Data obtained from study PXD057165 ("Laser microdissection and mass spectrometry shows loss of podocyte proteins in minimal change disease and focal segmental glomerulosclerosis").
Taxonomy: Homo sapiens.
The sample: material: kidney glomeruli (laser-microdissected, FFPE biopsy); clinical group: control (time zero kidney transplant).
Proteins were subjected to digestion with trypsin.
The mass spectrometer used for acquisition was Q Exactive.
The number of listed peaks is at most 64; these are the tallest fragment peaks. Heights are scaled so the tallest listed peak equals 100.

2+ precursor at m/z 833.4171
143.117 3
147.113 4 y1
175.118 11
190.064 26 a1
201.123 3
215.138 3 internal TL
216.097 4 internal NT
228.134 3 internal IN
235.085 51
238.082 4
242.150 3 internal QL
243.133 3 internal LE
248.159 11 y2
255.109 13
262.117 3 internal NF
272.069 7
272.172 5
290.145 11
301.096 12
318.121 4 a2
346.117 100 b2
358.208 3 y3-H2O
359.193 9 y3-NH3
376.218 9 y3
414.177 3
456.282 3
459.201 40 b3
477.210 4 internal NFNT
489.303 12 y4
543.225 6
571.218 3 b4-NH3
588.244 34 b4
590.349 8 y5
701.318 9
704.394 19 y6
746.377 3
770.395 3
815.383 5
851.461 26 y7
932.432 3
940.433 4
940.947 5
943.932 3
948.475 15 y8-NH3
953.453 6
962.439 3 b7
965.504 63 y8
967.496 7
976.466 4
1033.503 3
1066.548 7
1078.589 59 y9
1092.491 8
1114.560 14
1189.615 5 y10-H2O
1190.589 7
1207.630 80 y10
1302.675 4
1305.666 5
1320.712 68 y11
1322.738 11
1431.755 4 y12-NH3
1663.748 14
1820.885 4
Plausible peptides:
1. (cam)-C(cam)QLEINFNTLQTK (confidence 0.75)
2. other (confidence 0.25)
Neutral mass: 1664.820 Da